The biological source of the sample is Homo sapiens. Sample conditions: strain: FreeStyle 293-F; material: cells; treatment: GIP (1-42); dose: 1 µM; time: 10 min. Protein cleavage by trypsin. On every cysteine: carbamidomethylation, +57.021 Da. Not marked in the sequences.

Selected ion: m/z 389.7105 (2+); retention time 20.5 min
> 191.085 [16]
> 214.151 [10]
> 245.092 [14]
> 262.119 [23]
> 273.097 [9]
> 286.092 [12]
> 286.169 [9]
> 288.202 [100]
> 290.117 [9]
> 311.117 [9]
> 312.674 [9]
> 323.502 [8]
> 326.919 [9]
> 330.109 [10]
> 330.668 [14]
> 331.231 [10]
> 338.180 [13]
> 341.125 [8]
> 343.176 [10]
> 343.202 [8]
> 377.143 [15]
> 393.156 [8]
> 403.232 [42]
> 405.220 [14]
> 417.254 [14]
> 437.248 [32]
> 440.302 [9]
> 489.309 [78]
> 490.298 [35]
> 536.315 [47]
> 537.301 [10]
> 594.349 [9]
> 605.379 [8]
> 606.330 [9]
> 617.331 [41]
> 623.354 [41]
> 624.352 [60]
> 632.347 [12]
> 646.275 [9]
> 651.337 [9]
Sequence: unknown
Observed mass: 777.406 Da